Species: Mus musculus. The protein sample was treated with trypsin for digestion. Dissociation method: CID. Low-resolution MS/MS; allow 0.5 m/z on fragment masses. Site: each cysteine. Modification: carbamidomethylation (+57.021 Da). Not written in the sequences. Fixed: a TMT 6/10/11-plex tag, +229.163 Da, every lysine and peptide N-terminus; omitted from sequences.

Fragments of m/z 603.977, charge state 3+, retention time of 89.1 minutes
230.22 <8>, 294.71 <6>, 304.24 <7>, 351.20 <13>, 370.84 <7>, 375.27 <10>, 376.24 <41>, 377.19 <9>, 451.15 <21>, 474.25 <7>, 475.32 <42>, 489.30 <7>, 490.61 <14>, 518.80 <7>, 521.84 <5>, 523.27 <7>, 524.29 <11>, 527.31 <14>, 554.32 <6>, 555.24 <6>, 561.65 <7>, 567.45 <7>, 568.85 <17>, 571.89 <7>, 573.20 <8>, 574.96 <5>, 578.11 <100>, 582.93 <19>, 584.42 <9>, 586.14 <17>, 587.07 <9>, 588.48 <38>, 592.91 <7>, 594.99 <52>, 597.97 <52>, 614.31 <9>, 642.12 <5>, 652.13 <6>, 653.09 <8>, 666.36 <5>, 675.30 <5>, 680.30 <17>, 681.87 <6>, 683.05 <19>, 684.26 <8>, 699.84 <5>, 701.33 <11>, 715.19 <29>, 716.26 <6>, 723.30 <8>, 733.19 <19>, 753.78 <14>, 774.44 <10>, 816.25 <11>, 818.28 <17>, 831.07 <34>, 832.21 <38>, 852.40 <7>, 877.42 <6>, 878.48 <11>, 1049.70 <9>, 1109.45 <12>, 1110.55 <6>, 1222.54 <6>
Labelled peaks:
451.15 y3
294.71 y4(2+)
701.33 y5
351.20 y5(2+)
816.25 y6
490.61 y7(2+)
518.80 y8(2+)
642.12 y10(2+)
527.31 b3
614.31 b4
774.44 b5
1109.45 b8
1222.54 b9
680.30 b10(2+)
753.78 b11(2+)
818.28 b12(2+)
597.97 parent-H2O(3+)
1110.55 b8+i
Candidate: AILSCGYDLHFER 99%
Chemical formula: C78[13C]4H125N20[15N]O23S; Intensity explained: 26%; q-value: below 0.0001; Protein match: HECT domain E3 ubiquitin protein ligase 4 (Hectd4, E9Q2E4); Precursor neutral mass: 1808.909 Da; Order not shown by the fragments: A1-L3